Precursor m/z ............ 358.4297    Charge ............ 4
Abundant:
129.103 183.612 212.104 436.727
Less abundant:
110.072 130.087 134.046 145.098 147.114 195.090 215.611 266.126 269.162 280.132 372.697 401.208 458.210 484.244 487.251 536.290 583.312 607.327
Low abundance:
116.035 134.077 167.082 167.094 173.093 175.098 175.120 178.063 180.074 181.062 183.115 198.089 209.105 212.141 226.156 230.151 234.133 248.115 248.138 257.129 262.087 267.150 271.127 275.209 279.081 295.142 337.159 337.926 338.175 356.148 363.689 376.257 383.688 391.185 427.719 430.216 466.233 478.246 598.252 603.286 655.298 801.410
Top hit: PNM[+15.9949]VTAGHAC[+57.0215]TKK (confidence 99%)
Precursor mass error: +6.3 ppm; Protein match: Fructose-bisphosphate aldolase B (ALDOB, P05062); Residues: 231-243; Taxon: Homo sapiens; Precursor neutral mass: 1429.690 Da; Residues the ladder does not order: P1-N2, M3-V4
Identified fragments: [(110.072, "Imm-H"), (129.103, "y1-H2O"), (130.087, "y1-NH3"), (147.114, "y1"), (212.104, "b2"), (266.126, "int. AGH"), (275.209, "y2"), (295.142, "b3-CH4SO"), (363.689, "y6-H2O 2+"), (372.697, "y6 2+"), (376.257, "y3"), (401.208, "y7 2+"), (427.719, "y8-H2O 2+"), (430.216, "a4"), (436.727, "y8 2+"), (458.210, "b4"), (478.246, "y9-H2O 2+"), (487.251, "y9 2+"), (536.290, "y4"), (607.327, "y5"), (801.410, "y7")]

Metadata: The specimen is from Homo sapiens. Conditions of this sample: method: Q Exactive, LC-MS/MS. The proteins underwent trypsin digestion. Fragmentation method: HCD.